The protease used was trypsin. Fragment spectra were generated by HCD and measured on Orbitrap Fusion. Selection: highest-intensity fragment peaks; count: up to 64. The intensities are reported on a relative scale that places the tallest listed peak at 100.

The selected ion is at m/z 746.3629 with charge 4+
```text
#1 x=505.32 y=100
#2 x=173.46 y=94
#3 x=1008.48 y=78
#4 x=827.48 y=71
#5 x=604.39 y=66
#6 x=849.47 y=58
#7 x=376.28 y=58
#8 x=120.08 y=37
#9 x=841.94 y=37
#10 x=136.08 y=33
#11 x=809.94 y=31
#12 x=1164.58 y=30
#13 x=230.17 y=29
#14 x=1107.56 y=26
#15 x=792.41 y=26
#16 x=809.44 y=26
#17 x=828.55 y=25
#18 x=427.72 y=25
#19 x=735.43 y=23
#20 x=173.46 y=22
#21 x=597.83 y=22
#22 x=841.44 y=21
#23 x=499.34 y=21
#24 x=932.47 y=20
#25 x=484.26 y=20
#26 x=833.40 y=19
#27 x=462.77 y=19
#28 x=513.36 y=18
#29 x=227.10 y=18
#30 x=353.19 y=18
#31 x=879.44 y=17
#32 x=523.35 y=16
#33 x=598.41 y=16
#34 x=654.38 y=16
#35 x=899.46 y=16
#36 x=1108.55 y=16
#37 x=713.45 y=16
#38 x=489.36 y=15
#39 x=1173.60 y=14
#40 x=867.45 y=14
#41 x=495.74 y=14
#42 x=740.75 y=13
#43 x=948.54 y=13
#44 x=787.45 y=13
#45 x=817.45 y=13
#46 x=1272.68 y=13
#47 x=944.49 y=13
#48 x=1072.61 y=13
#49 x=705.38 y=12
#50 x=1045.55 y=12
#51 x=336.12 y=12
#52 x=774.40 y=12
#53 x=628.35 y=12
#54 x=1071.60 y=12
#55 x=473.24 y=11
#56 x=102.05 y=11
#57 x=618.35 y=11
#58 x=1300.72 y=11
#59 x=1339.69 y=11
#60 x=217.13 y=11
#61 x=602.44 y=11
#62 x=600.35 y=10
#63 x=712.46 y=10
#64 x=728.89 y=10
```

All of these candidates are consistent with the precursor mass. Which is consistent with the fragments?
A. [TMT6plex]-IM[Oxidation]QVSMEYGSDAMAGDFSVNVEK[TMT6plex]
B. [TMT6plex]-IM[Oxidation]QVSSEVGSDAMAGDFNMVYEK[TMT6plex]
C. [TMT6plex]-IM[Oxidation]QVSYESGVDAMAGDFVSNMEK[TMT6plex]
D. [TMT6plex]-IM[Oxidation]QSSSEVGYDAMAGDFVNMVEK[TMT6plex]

It is D, [TMT6plex]-IM[Oxidation]QSSSEVGYDAMAGDFVNMVEK[TMT6plex]. b and y ions with a match: 4 for A, 3 for B, 5 for C and 13 for D.

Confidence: firm, 99%
Matched peaks: 505.32 -> y2, 1008.48 -> b7, 604.39 -> y3, 849.47 -> y5, 376.28 -> y1, 120.08 -> imm(F), 136.08 -> imm(Y), 1164.58 -> b9, 230.17 -> tag ion, 1107.56 -> b8, 792.41 -> b5, 735.43 -> y4, 879.44 -> b6, 948.54 -> y6, 944.49 -> b7-64, 705.38 -> b4, 336.12 -> int. GYD, 774.40 -> b5-18, 102.05 -> imm(E), 618.35 -> b3
Likely co-fragmented peptide: [TMT6plex]-FNHPEIVQLVSELEAER [z=3] - 628.35 -> b3, 833.40 -> y7, 932.47 -> y8, 1045.55 -> y9, 1173.60 -> y10, 1272.68 -> y11